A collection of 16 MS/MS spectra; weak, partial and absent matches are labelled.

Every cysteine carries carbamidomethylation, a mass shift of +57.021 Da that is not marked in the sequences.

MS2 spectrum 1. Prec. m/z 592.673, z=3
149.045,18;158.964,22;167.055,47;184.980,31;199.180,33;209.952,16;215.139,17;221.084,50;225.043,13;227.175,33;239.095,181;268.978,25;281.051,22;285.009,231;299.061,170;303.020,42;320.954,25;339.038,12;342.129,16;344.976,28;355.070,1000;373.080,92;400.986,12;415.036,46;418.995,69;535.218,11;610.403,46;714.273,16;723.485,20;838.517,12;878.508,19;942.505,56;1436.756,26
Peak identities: 610.403 y5; 227.175 b2; 199.180 a2; 1436.756 y12; 723.485 y6; 838.517 y7
Candidates, best first:
1) LLLPEDWADIPPLRK: 0.90

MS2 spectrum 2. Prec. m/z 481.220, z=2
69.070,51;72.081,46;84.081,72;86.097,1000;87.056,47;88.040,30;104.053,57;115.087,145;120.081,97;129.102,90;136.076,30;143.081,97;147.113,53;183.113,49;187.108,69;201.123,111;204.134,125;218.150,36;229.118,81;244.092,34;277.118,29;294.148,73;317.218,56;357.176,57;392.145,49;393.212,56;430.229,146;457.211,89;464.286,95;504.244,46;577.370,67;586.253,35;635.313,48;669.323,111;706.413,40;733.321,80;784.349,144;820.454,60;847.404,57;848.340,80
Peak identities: 86.097 L/I immonium; 784.349 y6-CH4SO; 201.123 a2; 669.323 y5-CH4SO; 120.081 F immonium; 129.102 y1-H2O; 457.211 y3; 229.118 b2; 733.321 y5; 848.340 y6; 294.148 y2; 84.081 K-NH3 immonium; 104.053 M immonium; 393.212 y3-CH4SO; 147.113 y1; 392.145 int(DFE); 586.253 y4; 88.040 D immonium; 136.076 Y immonium; 277.118 y2-NH3
Candidates, best first:
1) IDFEYM[+15.9949]K: 0.99

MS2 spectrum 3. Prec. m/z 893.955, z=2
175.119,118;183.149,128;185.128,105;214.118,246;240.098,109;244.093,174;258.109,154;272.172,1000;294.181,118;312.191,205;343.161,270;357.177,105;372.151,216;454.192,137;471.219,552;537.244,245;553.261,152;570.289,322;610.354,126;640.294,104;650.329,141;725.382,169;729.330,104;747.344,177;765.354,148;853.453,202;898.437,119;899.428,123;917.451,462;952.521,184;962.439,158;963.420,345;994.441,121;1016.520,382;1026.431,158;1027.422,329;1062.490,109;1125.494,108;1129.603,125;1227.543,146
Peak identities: 272.172 y2; 917.451 y8; 1016.520 y9; 853.453 y8-CH4SO; 952.521 y9-CH4SO; 747.344 y6; 244.093 int(GEG); 1129.603 y10; 175.119 y1; 357.177 int(IGEG); 185.128 b2; 640.294 b7-H2O; 729.330 y6-H2O
Candidates, best first:
1) AIGEGTEIVGLNVM[+15.9949]DPR: 0.90

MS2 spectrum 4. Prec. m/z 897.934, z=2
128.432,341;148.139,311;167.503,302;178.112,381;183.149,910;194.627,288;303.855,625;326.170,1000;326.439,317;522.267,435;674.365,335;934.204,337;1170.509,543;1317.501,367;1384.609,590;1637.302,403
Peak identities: 326.170 int(PLD); 1384.609 y12; 1170.509 y10; 522.267 y4; 674.365 y6-H2O
Candidates, best first:
1) SIPLDVSEDM[+15.9949]GIAEFR: 0.60

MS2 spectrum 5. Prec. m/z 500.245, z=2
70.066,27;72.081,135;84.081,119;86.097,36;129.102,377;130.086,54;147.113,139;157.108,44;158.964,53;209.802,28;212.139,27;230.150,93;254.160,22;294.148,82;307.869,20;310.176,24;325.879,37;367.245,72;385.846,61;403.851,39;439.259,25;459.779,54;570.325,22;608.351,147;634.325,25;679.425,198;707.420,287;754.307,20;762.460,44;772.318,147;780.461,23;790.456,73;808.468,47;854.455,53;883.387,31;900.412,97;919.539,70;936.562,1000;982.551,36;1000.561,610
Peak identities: 129.102 y1-H2O; 772.318 y6; 147.113 y1; 72.081 V immonium; 84.081 K-NH3 immonium; 900.412 y7; 130.086 y1-NH3; 883.387 y7-NH3; 310.176 y2; 754.307 y6-H2O
Candidates, best first:
1) VKESDMYK: 0.90

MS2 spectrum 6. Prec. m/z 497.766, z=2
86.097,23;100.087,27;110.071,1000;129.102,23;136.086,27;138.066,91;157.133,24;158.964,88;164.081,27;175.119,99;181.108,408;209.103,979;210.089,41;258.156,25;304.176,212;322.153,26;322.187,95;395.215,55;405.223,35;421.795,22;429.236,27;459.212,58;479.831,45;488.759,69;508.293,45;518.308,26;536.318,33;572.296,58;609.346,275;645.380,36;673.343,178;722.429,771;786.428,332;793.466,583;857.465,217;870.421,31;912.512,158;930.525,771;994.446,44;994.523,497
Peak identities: 110.071 H immonium; 209.103 b2; 722.429 y6-CH4SO; 793.466 y7-CH4SO; 994.523 parent; 181.108 a2; 786.428 y6; 609.346 y5-CH4SO; 857.465 y7; 304.176 b3-H2O; 673.343 y5; 175.119 y1; 322.187 b3; 488.759 parent-H2O^2; 572.296 y4; 459.212 y3; 395.215 y3-CH4SO; 405.223 b4-H2O; 536.318 b5; 429.236 y7^2; 518.308 b5-H2O; 322.153 y2; 258.156 y2-CH4SO; 86.097 L/I immonium
Candidates, best first:
1) HALTIHM[+15.9949]R: 0.99

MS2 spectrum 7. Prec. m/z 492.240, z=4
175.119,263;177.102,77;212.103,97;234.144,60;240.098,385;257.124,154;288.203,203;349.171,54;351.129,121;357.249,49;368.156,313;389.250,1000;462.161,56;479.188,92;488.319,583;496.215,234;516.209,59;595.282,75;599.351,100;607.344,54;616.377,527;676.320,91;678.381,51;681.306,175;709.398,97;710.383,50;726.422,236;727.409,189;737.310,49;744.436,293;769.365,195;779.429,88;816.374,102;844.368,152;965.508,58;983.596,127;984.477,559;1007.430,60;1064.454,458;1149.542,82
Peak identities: 1064.454 b9; 681.306 b6; 844.368 b7; 816.374 a7; 676.320 y6; 234.144 y2; 1007.430 b8; 349.171 y3
Candidates, best first:
1) RSDAHNYYGILNNVDSK: 0.90

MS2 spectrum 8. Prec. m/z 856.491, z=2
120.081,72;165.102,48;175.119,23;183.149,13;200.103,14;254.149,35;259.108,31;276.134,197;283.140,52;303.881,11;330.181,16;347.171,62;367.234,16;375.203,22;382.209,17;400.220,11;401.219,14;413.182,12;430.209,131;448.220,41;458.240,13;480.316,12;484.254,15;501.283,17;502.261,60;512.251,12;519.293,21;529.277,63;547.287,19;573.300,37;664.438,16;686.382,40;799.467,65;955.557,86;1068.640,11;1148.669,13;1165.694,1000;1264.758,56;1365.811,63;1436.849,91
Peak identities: 1165.694 y11; 276.134 b2; 430.209 b4-H2O; 1436.849 y14; 955.557 y9; 120.081 F immonium; 799.467 y7; 1365.811 y13; 529.277 b5-H2O; 347.171 b3; 502.261 y4; 1264.758 y12; 448.220 b4; 686.382 y6; 573.300 y5; 259.108 b2-NH3; 175.119 y1; 519.293 a5; 547.287 b5; 367.234 int(VPIG); 484.254 y4-H2O; 200.103 int(QA); 1148.669 y11-NH3; 480.316 int(PIGVI); 400.220 int(QATV); 1068.640 y10
Candidates, best first:
1) FQATVPIGVILAPTER: 0.99

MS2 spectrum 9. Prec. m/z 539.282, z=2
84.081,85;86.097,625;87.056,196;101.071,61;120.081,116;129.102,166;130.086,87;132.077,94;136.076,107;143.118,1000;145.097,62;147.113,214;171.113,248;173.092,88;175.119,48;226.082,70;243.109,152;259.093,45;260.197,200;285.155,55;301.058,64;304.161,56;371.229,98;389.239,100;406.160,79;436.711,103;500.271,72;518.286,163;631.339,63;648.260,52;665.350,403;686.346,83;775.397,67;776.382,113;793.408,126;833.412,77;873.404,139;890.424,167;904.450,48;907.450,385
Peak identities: 143.118 a2; 86.097 L/I immonium; 665.350 y5; 907.450 y7; 171.113 b2; 147.113 y1; 260.197 y2; 87.056 N immonium; 890.424 y7-NH3; 129.102 y1-H2O; 518.286 y4; 243.109 int(NQ); 793.408 y6; 120.081 F immonium; 776.382 y6-NH3; 389.239 y3; 371.229 y3-H2O; 130.086 y1-NH3; 84.081 K-NH3 immonium; 406.160 int(FEE); 500.271 y4-H2O; 775.397 y6-H2O; 101.071 Q immonium; 285.155 b3; 259.093 int(EE)
Candidates, best first:
1) GLNQFEELK: 0.99

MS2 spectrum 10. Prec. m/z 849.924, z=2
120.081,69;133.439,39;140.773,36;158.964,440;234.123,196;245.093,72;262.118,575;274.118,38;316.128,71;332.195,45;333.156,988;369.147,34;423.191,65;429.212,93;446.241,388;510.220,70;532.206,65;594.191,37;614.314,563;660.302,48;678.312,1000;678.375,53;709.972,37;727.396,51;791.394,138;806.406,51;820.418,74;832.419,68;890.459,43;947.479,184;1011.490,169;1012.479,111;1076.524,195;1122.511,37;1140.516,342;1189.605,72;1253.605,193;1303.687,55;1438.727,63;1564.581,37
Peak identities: 678.312 y6; 333.156 b3; 262.118 b2; 614.314 y6-CH4SO; 446.241 b4; 1140.516 y10; 234.123 a2; 1076.524 y10-CH4SO; 1253.605 y11; 947.479 y9-CH4SO; 1011.490 y9; 791.394 y7; 429.212 b4-NH3; 245.093 b2-NH3; 1189.605 y11-CH4SO; 316.128 b3-NH3; 510.220 y4; 120.081 F immonium; 423.191 y3; 532.206 int(PASM[+15.9949]E); 727.396 y7-CH4SO; 660.302 y6-H2O; 332.195 int(FAL); 890.459 y8-CH4SO; 1122.511 y10-H2O
Candidates, best first:
1) NFALIEGYIPASM[+15.9949]EK: 0.99

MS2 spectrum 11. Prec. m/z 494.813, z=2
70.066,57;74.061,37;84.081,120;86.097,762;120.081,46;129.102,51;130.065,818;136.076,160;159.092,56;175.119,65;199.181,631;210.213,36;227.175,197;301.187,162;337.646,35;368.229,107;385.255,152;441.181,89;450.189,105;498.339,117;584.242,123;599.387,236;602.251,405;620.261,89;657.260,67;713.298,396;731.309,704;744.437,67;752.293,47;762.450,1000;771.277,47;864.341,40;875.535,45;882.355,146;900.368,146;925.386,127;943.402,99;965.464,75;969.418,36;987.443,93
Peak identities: 762.450 y6; 86.097 L/I immonium; 199.181 a2; 599.387 y5; 227.175 b2; 136.076 Y immonium; 385.255 y3; 498.339 y4; 368.229 y3-NH3; 744.437 y6-H2O; 175.119 y1; 70.066 P immonium; 875.535 y7; 74.061 T immonium
Candidates, best first:
1) LIYTLPLR: 0.99

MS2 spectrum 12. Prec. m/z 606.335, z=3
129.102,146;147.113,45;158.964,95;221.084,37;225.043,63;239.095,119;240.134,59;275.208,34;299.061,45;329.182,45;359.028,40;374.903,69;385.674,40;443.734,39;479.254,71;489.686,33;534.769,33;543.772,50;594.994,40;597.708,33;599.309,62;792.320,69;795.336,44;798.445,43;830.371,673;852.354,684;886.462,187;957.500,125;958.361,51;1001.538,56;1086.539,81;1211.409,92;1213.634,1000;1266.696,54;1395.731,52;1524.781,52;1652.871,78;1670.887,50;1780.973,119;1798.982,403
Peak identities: 129.102 y1-H2O; 1652.871 b14-H2O; 1001.538 b9-H2O; 1266.696 b11-H2O; 1395.731 b12-H2O; 1524.781 b13-H2O; 1670.887 b14; 147.113 y1; 798.445 y6; 275.208 y2
Candidates, best first:
1) EPTPRPVIEHKEEKK: 0.60

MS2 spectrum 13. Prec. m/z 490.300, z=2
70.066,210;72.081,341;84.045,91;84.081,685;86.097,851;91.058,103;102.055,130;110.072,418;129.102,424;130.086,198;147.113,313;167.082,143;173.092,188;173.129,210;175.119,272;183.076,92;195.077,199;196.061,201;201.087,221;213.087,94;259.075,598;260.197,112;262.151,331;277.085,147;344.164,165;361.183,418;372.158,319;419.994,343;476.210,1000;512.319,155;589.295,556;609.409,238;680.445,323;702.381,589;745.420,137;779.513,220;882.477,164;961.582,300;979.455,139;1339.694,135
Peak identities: 86.097 L/I immonium; 84.081 K-NH3 immonium; 129.102 y1-H2O; 110.072 H immonium; 72.081 V immonium; 680.445 y6; 147.113 y1; 609.409 y5; 201.087 b2; 779.513 y7; 130.086 y1-NH3; 173.092 a2; 102.055 a1; 260.197 y2; 183.076 b2-H2O; 84.045 E-H2O immonium
Candidates, best first:
1) EAVAHVLLK: 0.99

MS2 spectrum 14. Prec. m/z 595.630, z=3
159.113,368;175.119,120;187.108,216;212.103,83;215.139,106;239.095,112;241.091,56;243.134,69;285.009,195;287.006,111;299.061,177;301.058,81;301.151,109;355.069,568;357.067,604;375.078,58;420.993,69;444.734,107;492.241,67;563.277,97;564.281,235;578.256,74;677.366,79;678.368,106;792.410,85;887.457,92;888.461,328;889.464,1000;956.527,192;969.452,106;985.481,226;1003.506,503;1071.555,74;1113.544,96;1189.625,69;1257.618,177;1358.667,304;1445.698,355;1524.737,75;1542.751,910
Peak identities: 1542.751 y15; 1445.698 y14; 1358.667 y13; 956.527 y9; 1257.618 y12; 175.119 y1; 215.139 a2; 1524.737 y15-H2O; 1071.555 y10; 243.134 b2
Candidates, best first:
1) LEPSTGEDGGTPAEIRR: 0.90

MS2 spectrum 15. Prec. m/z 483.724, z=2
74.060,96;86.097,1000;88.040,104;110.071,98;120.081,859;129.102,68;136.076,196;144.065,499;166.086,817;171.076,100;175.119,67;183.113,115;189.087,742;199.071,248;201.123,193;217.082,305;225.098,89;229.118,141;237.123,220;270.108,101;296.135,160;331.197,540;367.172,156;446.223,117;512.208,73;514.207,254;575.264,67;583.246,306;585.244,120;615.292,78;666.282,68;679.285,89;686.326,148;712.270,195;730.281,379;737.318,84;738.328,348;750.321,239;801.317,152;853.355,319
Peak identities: 86.097 L/I immonium; 331.197 y3; 738.328 y6; 853.355 y7; 136.076 Y immonium; 201.123 a2; 229.118 b2; 446.223 y4; 88.040 D immonium; 129.102 y1-H2O; 575.264 y5
Candidates, best first:
1) LDYEDPSK: 0.99

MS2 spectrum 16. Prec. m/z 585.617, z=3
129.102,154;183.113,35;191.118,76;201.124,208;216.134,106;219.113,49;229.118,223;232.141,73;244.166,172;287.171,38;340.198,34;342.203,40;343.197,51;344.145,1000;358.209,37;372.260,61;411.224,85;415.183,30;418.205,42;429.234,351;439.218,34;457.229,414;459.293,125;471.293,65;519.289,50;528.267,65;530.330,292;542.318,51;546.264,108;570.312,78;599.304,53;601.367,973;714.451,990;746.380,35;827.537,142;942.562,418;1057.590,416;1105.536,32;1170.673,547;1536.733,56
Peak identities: 546.264 y5; 191.118 a2; 232.141 y2; 1536.733 y14; 219.113 b2; 418.205 y4; 746.380 y7
Candidates, best first:
1) FAAEKVESM[+15.9949]SIQADGR: 0.90

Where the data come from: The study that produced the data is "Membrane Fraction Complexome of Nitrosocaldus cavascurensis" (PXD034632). Organism of origin: Candidatus Nitrosocaldus cavascurensis. The proteins had been digested by trypsin. Spectra from Q Exactive HF. Fragment m/z values are singly charged equivalents where a charge could be assigned, and as recorded otherwise.